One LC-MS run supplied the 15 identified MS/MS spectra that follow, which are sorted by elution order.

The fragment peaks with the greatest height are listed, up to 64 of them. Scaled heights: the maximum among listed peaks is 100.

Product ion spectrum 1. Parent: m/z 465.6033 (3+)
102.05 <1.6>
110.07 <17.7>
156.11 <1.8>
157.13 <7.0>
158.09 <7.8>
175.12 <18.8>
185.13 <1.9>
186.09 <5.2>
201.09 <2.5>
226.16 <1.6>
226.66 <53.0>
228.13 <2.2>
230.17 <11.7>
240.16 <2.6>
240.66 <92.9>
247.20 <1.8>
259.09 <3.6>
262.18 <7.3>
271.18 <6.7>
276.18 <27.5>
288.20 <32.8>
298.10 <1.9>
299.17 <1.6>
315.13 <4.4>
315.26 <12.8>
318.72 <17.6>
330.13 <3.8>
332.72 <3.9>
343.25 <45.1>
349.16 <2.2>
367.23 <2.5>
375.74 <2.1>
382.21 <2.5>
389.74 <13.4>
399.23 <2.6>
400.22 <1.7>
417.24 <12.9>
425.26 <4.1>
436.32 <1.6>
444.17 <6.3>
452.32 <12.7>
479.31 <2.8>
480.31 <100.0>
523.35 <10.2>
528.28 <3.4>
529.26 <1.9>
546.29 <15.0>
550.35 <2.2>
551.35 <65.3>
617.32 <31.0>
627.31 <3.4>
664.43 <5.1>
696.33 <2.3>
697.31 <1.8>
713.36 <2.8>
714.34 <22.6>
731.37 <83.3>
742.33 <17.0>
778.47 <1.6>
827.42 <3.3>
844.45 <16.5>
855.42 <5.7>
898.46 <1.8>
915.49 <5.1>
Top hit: [TMT6plex]-LHAINAEEIR (confidence 99%)
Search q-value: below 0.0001 | Source protein: Enoyl-CoA delta isomerase 2 (ECI2, A0ABI8A2R4)
Fragment annotation:
y1: 175.12
y2: 288.20
y3: 417.24
y4: 546.29
y5: 617.32
y6: 731.37
y7: 844.45
y8: 915.49
b1: 343.25
b2: 480.31
b2^2: 240.66
b3: 551.35
b3^2: 276.18
b4: 664.43
b4^2: 332.72
b5: 778.47
b5^2: 389.74
b6^2: 425.26
y1-17: 158.09
y2-17: 271.18
y3-18: 399.23
y3-17: 400.22
y4-18: 528.28
y4-17: 529.26
y6-18: 713.36
y6-17: 714.34
y7-17: 827.42
y8-17: 898.46
a1: 315.26
a2: 452.32
a3: 523.35
AI-28 internal: 157.13
AI internal: 185.13
NA internal: 186.09
AE internal: 201.09
IN internal: 228.13
EE internal: 259.09
AIN internal: 299.17
NAE internal: 315.13
AEE internal: 330.13
NAEE internal: 444.17
imm E: 102.05
imm H: 110.07
intact tag: 230.17

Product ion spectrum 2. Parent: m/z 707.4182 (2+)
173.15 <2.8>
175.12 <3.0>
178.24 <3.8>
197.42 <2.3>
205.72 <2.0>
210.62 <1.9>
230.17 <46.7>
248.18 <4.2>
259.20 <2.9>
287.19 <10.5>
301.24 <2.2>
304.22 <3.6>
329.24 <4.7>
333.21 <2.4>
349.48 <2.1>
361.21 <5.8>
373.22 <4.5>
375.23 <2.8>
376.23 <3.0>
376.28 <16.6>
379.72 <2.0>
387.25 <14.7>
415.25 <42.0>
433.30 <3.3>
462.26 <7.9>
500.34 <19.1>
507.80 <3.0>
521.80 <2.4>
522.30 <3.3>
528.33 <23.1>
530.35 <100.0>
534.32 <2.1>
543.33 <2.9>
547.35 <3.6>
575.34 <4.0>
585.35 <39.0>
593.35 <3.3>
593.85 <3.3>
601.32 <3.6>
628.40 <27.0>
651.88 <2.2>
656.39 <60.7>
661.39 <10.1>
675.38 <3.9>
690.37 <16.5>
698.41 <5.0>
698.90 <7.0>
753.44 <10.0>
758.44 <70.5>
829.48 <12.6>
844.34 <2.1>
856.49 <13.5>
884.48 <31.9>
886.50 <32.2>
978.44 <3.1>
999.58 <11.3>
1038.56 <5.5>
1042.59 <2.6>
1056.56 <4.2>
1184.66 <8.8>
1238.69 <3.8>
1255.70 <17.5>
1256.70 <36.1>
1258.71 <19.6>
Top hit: [TMT6plex]-GQIGAPMPGK[TMT6plex] (confidence 99%)
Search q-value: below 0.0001 | Source protein: pyruvate carboxylase (PC, A0ABI8ASF2)
Fragment annotation:
y1: 376.28
y2: 433.30
y3: 530.35
y4: 661.39
y5: 758.44
y5^2: 379.72
y6: 829.48
y7: 886.50
y8: 999.58
b1: 287.19
b2: 415.25
b3: 528.33
b4: 585.35
b5: 656.39
b6: 753.44
b7: 884.48
b9: 1038.56
a1: 259.20
a2: 387.25
a3: 500.34
a5: 628.40
a7: 856.49
parent-18^2: 698.41
parent-17^2: 698.90
intact tag: 230.17

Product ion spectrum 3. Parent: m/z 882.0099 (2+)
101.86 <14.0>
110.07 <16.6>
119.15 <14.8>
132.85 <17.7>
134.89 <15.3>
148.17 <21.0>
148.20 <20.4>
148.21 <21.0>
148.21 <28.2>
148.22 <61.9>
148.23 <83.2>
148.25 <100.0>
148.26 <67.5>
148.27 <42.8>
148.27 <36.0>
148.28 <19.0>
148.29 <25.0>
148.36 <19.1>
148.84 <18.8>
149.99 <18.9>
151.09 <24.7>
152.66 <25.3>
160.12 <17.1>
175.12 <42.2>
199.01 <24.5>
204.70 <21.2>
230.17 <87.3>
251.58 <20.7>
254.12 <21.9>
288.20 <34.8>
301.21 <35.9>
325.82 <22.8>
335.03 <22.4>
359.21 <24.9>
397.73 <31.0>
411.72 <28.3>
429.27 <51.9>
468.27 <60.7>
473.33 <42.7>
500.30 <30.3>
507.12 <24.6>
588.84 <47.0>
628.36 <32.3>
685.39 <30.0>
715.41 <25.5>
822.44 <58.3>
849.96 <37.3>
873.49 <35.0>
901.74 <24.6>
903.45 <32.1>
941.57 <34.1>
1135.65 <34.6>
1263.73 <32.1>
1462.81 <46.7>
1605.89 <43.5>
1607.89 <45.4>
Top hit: [TMT6plex]-AQAQGHLLQVAELR (confidence 99%)
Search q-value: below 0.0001 | Source protein: Aldehyde dehydrogenase domain-containing protein (ALDH16A1, A0ABI7Z6V8)
Fragment annotation:
y1: 175.12
y2: 288.20
y6: 715.41
y8: 941.57
y10: 1135.65
y11: 1263.73
y13: 1462.81
b1: 301.21
b2: 429.27
b3: 500.30
b4: 628.36
b5: 685.39
b6: 822.44
b7^2: 468.27
b9^2: 588.84
parent-17^2: 873.49
imm H: 110.07
intact tag: 230.17

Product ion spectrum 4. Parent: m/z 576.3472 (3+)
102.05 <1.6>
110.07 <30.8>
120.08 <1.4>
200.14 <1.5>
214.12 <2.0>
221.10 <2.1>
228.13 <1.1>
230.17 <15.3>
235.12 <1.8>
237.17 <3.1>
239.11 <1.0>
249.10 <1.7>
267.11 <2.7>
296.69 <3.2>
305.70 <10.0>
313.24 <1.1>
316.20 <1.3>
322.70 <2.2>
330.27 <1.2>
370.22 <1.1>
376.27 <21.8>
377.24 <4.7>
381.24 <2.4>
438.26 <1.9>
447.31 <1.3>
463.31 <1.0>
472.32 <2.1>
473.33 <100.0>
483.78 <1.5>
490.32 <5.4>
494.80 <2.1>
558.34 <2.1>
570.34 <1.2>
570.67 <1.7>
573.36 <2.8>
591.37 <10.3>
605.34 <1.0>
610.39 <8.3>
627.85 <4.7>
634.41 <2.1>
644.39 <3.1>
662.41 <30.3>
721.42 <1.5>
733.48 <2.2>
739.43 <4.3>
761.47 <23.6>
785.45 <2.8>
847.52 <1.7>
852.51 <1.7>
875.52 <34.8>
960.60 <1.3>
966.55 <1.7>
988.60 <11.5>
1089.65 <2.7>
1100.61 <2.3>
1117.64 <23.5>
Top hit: [TMT6plex]-FLTAVNLEHPK[TMT6plex] (confidence 99%)
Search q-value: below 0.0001 | Source protein: DSBA-like thioredoxin domain-containing protein (GSTK1, A0ABI7Y9V5)
Fragment annotation:
y1: 376.27
y2: 473.33
y2^2: 237.17
y3: 610.39
y3^2: 305.70
y4: 739.43
y4^2: 370.22
y5: 852.51
y6: 966.55
y6^2: 483.78
b1: 377.24
b2: 490.32
b3: 591.37
b4: 662.41
b5: 761.47
b6: 875.52
b7: 988.60
b8: 1117.64
b9^2: 627.85
y4-18: 721.42
b3-18: 573.36
b4-18: 644.39
b8-17: 1100.61
a4: 634.41
a5: 733.48
a6: 847.52
a7: 960.60
a8: 1089.65
parent-18^3: 570.34
parent-17^3: 570.67
NL-28 internal: 200.14
VN internal: 214.12
NL internal: 228.13
HP internal: 235.12
EH-28 internal: 239.11
EH-18 internal: 249.10
EH internal: 267.11
imm E: 102.05
imm H: 110.07
imm F: 120.08
intact tag: 230.17

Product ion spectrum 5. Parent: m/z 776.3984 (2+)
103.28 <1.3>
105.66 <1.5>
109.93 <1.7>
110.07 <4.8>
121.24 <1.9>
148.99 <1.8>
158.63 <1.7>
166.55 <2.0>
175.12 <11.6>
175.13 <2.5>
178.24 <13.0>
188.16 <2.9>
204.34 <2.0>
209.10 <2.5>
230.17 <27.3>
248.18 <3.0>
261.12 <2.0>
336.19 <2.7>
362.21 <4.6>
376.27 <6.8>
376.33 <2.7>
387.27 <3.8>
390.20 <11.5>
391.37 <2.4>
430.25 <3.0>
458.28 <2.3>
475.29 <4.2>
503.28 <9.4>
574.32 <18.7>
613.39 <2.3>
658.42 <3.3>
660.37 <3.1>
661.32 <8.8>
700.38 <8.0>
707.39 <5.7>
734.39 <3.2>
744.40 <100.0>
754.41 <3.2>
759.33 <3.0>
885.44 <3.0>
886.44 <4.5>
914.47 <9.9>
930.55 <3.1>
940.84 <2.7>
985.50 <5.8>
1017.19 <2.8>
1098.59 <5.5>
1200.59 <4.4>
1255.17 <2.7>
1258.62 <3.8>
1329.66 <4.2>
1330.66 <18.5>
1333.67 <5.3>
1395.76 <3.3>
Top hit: [TMT6plex]-C[Carbamidomethyl]LAPM[Oxidation]MSEVLR (confidence 95%)
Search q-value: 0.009 | Source protein: enoyl-CoA hydratase (HADHA, A0ABI7XMS2)
Fragment annotation:
y1: 175.12
y3: 387.27
y6: 734.39
b1: 390.20
b2: 503.28
b3: 574.32
y8-64: 914.47
y9-64: 985.50
y10-64: 1098.59
b5-64: 754.41
b6-64: 885.44
b9-64: 1200.59
a1: 362.21
a2: 475.29
parent-64^2: 744.40
intact tag: 230.17

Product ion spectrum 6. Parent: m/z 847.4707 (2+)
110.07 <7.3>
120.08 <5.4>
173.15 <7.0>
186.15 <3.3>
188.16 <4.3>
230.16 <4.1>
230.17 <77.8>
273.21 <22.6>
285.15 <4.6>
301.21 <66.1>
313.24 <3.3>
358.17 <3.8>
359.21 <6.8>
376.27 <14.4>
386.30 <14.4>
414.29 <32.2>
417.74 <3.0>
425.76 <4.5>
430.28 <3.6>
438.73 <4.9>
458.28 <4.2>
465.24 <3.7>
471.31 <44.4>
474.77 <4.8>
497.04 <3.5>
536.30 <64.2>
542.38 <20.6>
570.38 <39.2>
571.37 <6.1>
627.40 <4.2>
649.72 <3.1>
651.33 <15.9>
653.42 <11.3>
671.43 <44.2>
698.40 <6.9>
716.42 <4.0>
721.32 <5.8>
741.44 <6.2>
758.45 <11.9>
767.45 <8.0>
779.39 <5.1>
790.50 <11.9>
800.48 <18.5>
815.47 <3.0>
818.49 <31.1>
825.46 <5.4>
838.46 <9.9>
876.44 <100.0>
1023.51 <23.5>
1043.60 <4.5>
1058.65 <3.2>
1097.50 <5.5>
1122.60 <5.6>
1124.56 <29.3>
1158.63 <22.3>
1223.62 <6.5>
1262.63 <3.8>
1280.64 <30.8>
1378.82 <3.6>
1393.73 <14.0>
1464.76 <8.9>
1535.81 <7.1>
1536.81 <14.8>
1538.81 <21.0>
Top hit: [TMT6plex]-AIGVTFPQDK[TMT6plex]C[Carbamidomethyl] (confidence 99%)
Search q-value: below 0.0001 | Source protein: Trans-1,2-dihydrobenzene-1,2-diol dehydrogenase (BAX, A0ABI7Y8B6)
Fragment annotation:
y2: 536.30
y3: 651.33
y4: 779.39
y5: 876.44
y5^2: 438.73
y6: 1023.51
y7: 1124.56
y8: 1223.62
y9: 1280.64
y10: 1393.73
b1: 301.21
b2: 414.29
b3: 471.31
b4: 570.38
b5: 671.43
b6: 818.49
b8: 1043.60
b9: 1158.63
b10^2: 758.45
y9-18: 1262.63
b5-18: 653.42
b6-18: 800.48
a1: 273.21
a2: 386.30
a4: 542.38
a6: 790.50
parent-18^2: 838.46
PQDK[TMT6plex] internal: 698.40
imm F: 120.08
intact tag: 230.17

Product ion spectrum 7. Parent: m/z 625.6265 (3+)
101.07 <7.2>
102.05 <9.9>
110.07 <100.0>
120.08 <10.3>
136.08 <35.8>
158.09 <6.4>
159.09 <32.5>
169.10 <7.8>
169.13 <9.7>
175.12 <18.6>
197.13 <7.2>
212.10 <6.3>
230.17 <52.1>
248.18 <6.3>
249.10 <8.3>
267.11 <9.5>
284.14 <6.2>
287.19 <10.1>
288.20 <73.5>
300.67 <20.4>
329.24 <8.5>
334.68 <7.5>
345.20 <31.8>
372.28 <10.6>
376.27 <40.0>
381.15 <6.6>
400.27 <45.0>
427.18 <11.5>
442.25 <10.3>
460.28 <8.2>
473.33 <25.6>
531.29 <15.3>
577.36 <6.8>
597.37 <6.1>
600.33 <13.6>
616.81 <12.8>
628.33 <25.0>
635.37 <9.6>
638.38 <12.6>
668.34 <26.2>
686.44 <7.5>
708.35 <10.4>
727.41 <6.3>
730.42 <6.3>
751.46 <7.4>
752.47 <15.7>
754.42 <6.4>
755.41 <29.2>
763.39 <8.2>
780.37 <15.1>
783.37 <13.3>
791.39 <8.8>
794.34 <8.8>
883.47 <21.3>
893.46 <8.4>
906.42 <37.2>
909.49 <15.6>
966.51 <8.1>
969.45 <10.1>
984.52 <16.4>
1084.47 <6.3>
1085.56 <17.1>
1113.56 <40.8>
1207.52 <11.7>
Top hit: [TMT6plex]-DPWYDWDHQDLR (confidence 99%)
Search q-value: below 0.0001 | Source protein: Complex I-ASHI (NMRK1, A0ABI7YWV1)
Fragment annotation:
y1: 175.12
y2: 288.20
y4: 531.29
y5: 668.34
y5^2: 334.68
y6: 783.37
y7: 969.45
y8: 1084.47
b1: 345.20
b2: 442.25
b3: 628.33
b4: 791.39
b5: 906.42
b7: 1207.52
b10^2: 794.34
y1-17: 158.09
a3: 600.33
a4: 763.39
PW internal: 284.14
DHQ internal: 381.15
imm Q: 101.07
imm H: 110.07
imm Y: 136.08
imm W: 159.09
intact tag: 230.17

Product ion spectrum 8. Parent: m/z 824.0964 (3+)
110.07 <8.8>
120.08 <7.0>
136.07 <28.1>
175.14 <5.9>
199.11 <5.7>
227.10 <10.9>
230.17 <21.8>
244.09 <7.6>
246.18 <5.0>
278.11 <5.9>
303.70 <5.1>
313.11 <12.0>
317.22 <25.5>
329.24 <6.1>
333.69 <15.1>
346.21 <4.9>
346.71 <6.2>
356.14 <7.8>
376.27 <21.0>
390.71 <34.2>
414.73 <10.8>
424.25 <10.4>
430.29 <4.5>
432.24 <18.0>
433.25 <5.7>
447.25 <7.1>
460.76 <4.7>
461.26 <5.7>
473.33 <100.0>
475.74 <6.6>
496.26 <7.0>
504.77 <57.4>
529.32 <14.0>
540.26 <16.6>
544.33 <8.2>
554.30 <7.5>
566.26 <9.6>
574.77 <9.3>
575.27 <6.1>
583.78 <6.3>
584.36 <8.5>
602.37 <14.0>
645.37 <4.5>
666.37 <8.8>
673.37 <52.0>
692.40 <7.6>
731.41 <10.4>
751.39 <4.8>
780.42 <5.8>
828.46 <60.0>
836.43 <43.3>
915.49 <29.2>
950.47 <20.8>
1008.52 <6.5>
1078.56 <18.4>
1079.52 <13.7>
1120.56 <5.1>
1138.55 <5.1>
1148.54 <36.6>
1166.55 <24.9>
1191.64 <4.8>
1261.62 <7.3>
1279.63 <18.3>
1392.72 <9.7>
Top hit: [TMT6plex]-VTNEYNESLLYSPEEPK[TMT6plex] (confidence 99%)
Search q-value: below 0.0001 | Source protein: NAD kinase 2, mitochondrial (NADK2, A0ABI7YD83)
Fragment annotation:
y1: 376.27
y2: 473.33
y3: 602.37
y4: 731.41
y5: 828.46
y5^2: 414.73
y6: 915.49
y7: 1078.56
y8: 1191.64
b1: 329.24
b2: 430.29
b3: 544.33
b4: 673.37
b5: 836.43
b6: 950.47
b7: 1079.52
b8: 1166.55
b9: 1279.63
b10: 1392.72
y3-18: 584.36
b8-18: 1148.54
b9-18: 1261.62
a4: 645.37
a8: 1138.55
PE-28 internal: 199.11
PE internal: 227.10
NE internal: 244.09
YN internal: 278.11
PEE internal: 356.14
imm Y: 136.07
intact tag: 230.17

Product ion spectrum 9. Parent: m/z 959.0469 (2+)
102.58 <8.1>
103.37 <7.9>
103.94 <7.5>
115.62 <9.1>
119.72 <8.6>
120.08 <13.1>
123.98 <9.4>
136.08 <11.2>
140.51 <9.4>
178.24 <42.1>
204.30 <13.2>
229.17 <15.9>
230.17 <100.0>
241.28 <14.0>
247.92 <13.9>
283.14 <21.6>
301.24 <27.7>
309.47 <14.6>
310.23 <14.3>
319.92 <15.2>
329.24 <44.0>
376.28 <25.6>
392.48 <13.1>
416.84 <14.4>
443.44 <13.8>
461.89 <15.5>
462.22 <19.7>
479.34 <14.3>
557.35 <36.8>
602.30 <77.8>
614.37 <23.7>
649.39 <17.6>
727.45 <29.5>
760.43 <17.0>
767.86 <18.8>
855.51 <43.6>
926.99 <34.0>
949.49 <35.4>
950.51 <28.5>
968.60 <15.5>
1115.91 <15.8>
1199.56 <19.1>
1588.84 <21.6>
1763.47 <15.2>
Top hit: [TMT6plex]-VVEGLQIGNEC[Carbamidomethyl]LK[TMT6plex] (confidence 99%)
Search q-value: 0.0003 | Source protein: Charged multivesicular body protein 6 (CHMP6, A0ABI7ZRT6)
Fragment annotation:
y1: 376.28
y3: 649.39
y6: 949.49
y12: 1588.84
b1: 329.24
b3: 557.35
b4: 614.37
b5: 727.45
b6: 855.51
b7: 968.60
a1: 301.24
intact tag: 230.17

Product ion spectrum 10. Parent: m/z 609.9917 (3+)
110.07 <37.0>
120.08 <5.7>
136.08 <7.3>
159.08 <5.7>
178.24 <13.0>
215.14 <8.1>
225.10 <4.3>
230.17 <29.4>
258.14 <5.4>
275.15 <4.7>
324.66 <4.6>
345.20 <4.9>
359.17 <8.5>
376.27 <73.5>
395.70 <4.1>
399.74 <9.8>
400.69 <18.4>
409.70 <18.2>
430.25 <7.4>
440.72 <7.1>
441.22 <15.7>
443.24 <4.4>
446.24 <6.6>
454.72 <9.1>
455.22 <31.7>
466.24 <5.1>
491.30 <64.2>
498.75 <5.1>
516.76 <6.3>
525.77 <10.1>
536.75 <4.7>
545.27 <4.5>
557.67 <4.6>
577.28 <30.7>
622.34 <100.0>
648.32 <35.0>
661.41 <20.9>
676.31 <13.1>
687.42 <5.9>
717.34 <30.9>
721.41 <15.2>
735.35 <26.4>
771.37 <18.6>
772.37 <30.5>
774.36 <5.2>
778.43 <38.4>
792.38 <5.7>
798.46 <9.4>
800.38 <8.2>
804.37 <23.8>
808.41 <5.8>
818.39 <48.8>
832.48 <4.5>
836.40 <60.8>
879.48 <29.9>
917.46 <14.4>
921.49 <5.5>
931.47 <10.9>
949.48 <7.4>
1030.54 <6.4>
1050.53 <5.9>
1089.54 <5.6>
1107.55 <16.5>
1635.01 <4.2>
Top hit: [TMT6plex]-DTMASTITGVMDK[TMT6plex] (confidence 99%)
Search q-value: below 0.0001 | Source protein: Perilipin (PLIN2, A0ABI7YFT5)
Fragment annotation:
y1: 376.27
y2: 491.30
y3: 622.34
y4: 721.41
y5: 778.43
y6: 879.48
b1: 345.20
b2: 446.24
b3: 577.28
b4: 648.32
b5: 735.35
b6: 836.40
b7: 949.48
b8: 1050.53
b9: 1107.55
b5-18: 717.34
b6-18: 818.39
b7-18: 931.47
b9-18: 1089.54
a6: 808.41
a7: 921.49
AS internal: 159.08
TI internal: 215.14
TGV internal: 258.14
intact tag: 230.17
Probably mixed in: [TMT6plex]-AEMDQILHGLDK[TMT6plex]/3 at m/z 610.01, with b2 430.25, y4 661.41, b4 676.31, y5 798.46, b5 804.37, b6 917.46, b7 1030.54

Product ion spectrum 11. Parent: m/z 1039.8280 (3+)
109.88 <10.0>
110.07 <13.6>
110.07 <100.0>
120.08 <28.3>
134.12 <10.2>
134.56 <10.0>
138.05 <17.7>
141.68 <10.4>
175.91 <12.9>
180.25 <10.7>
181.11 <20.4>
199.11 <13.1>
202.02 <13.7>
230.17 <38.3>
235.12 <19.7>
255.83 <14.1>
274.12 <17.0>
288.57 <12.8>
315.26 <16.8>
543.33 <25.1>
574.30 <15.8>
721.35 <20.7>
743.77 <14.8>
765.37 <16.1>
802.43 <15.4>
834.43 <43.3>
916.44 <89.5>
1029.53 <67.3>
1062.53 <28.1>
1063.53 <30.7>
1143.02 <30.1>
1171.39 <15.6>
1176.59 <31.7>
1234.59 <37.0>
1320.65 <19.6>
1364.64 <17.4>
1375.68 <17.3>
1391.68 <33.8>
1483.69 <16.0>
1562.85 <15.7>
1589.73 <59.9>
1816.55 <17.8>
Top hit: [TMT6plex]-LAEEEDLFGSAHPEEGDLDLASESTAR (confidence 90%)
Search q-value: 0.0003
Fragment annotation:
y7: 721.35
y8: 834.43
y10: 1062.53
y12: 1234.59
y15: 1589.73
b3: 543.33
b6: 916.44
b7: 1029.53
b8: 1176.59
b10: 1320.65
b11: 1391.68
a1: 315.26
HP internal: 235.12
imm H: 110.07
imm F: 120.08
intact tag: 230.17
y10 iso1: 1063.53

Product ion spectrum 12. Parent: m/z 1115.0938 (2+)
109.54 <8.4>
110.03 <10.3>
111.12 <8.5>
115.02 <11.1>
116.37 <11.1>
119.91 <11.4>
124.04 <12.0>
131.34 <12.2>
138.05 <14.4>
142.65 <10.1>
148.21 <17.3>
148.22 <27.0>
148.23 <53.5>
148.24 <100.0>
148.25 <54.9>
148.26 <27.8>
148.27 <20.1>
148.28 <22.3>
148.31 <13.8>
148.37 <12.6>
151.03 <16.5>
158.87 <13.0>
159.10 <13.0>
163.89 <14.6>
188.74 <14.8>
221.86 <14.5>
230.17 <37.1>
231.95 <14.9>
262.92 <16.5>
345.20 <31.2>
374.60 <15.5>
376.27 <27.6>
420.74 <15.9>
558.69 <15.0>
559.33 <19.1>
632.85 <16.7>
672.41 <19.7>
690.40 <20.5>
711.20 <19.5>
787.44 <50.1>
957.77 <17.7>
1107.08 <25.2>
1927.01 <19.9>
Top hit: [TMT6plex]-DLTLDQAYGYAVENAK[TMT6plex] (confidence 90%)
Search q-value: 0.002 | Source protein: Tryptophan--tRNA ligase, cytoplasmic (WARS1, A0ABI7XNA1)
Fragment annotation:
y1: 376.27
b1: 345.20
b3: 559.33
b4: 672.41
b5: 787.44
intact tag: 230.17

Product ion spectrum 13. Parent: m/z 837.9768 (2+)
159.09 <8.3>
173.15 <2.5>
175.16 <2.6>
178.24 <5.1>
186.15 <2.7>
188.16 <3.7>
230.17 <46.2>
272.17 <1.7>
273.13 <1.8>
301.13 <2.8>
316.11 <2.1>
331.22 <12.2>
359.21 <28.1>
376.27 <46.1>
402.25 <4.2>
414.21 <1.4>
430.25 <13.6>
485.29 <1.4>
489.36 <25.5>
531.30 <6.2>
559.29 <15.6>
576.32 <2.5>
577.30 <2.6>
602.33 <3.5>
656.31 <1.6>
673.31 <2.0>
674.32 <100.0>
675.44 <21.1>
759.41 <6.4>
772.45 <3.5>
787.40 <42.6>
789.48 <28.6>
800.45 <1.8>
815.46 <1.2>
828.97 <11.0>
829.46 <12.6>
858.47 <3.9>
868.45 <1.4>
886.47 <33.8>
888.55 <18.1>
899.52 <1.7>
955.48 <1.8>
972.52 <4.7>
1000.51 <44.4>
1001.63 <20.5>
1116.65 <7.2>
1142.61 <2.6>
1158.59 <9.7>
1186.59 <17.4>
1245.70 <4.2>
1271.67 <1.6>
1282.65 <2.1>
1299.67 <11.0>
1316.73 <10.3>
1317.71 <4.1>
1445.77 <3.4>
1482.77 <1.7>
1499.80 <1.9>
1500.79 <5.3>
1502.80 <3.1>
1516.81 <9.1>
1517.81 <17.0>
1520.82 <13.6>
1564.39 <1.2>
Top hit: [TMT6plex]-EAEDIVNWLK[TMT6plex] (confidence 99%)
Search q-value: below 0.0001 | Source protein: Protein disulfide-isomerase (P4HB, A0ABI7YP54)
Fragment annotation:
y1: 376.27
y2: 489.36
y3: 675.44
y4: 789.48
y5: 888.55
y6: 1001.63
y7: 1116.65
y8: 1245.70
y9: 1316.73
b1: 359.21
b2: 430.25
b3: 559.29
b4: 674.32
b5: 787.40
b6: 886.47
b7: 1000.51
b8: 1186.59
b9: 1299.67
y4-17: 772.45
b4-18: 656.31
b6-18: 868.45
b9-17: 1282.65
a1: 331.22
a2: 402.25
a3: 531.30
a5: 759.41
a6: 858.47
a7: 972.52
a8: 1158.59
parent-18^2: 828.97
parent-17^2: 829.46
NW-28 internal: 273.13
NW internal: 301.13
AED internal: 316.11
NWL internal: 414.21
imm W: 159.09
intact tag: 230.17

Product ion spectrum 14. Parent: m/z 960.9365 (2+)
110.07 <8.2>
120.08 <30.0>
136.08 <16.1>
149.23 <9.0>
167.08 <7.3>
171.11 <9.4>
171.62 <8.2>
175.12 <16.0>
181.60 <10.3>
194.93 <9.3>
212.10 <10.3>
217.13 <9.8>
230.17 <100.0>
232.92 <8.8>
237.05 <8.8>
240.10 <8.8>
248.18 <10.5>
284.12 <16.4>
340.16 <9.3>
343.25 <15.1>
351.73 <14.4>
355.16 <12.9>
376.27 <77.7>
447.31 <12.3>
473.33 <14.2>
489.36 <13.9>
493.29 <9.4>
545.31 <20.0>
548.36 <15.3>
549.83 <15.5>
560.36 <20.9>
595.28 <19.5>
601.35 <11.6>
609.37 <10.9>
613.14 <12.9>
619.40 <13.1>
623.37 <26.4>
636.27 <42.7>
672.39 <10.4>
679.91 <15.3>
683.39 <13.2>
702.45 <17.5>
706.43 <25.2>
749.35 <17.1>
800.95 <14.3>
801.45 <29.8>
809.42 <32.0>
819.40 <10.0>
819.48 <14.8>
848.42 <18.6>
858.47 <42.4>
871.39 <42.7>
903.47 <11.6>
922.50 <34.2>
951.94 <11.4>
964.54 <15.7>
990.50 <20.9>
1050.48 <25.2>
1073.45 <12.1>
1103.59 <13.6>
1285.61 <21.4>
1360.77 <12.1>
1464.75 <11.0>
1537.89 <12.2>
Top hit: [TMT6plex]-MC[Carbamidomethyl]DLVSDFEGFSER (confidence 90%)
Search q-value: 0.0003 | Source protein: Adenylosuccinate synthetase isozyme 2 (ADSS2, A0ABI7WL55)
Fragment annotation:
y1: 175.12
y5: 595.28
y7: 871.39
y9: 1073.45
y11: 1285.61
b3: 636.27
b4: 749.35
b5: 848.42
b7: 1050.48
parent-18^2: 951.94
imm F: 120.08
intact tag: 230.17

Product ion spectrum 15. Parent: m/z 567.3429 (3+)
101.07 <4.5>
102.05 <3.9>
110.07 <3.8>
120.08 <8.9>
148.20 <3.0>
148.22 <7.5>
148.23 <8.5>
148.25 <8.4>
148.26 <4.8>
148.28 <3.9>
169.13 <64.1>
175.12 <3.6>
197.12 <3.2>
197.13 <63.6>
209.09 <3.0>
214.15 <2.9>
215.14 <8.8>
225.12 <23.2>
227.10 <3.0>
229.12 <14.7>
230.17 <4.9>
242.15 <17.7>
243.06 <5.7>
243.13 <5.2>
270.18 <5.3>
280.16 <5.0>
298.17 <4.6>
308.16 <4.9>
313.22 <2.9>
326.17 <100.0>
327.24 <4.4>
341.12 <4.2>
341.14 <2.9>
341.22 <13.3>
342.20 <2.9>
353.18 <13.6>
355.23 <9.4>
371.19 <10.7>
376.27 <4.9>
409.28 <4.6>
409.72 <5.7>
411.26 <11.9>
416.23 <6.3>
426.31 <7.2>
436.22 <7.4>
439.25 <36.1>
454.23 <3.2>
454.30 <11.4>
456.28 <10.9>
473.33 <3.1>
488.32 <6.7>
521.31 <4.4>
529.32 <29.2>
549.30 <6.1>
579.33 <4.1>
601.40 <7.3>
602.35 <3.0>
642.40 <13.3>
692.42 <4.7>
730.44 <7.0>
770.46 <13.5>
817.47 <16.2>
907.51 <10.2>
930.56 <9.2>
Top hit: [TMT6plex]-DALIQLSEIVLTR (confidence 99%)
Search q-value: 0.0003 | Source protein: Decaprenyl diphosphate synthase subunit 1 (PDSS1, A0ABI7YPL2)
Fragment annotation:
y1: 175.12
y4: 488.32
y5: 601.40
y6: 730.44
y7: 817.47
y8: 930.56
b2: 416.23
b3: 529.32
b4: 642.40
b5: 770.46
imm Q: 101.07
imm E: 102.05
intact tag: 230.17

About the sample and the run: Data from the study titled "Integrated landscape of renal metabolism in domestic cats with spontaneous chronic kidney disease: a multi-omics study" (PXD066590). Sample source (organism): Felis catus. Experimental condition: material: kidney cortex. Peptides were produced with trypsin as the protease. Run on Orbitrap Fusion Lumos.